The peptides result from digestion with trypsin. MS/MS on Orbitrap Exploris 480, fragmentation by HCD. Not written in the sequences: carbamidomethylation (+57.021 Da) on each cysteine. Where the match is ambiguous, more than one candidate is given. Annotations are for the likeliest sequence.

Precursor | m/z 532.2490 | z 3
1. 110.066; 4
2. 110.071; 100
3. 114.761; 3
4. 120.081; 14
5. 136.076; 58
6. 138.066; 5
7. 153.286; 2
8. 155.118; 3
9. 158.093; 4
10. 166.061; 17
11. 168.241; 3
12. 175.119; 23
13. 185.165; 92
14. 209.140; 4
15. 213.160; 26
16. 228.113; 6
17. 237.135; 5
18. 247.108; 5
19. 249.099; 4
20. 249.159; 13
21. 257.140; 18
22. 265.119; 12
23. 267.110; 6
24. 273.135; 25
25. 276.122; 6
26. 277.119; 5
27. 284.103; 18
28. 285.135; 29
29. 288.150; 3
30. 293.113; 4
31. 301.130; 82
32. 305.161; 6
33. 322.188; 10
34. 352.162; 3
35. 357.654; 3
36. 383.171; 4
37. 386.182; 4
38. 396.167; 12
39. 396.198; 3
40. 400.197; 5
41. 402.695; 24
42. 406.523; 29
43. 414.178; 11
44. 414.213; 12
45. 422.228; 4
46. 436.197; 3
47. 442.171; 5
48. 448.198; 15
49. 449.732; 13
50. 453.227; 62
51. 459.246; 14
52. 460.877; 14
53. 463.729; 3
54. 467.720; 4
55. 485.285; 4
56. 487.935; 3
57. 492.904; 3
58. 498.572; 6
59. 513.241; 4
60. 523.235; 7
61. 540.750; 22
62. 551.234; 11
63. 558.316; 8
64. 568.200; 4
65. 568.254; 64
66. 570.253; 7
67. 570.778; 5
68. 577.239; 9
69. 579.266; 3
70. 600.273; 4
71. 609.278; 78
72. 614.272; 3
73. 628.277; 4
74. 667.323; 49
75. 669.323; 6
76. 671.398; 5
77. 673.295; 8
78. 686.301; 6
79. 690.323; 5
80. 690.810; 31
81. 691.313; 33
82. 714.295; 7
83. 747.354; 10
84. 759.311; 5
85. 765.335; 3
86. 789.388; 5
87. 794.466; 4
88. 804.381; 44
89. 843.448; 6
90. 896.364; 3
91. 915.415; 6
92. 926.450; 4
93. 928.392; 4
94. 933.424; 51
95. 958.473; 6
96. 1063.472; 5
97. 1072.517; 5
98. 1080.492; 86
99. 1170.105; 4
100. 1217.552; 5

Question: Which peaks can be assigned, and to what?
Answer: 175.119 y1; 322.188 y2; 459.246 y3; 558.316 y4; 671.398 y5; 843.448 y7; 422.228 y7++; 958.473 y8; 1072.517 y9; 293.113 b2; 158.093 y1-NH3; 305.161 y2-NH3; 628.277 b11-H2O++; 265.119 a2; 110.071 immonium H; 120.081 immonium F; 136.076 immonium Y

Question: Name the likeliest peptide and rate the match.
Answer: EYVMNDGDIVHFR
Match probability: 99%
Further peaks fit a co-eluting peptide: VLYHFEHVDMFR [z=3] - 213.160 b2; 453.227 y3; 568.254 y4; 667.323 y5; 789.388 b6; 804.381 y6; 926.450 b7; 933.424 y7; 1080.492 y8; 1217.552 y9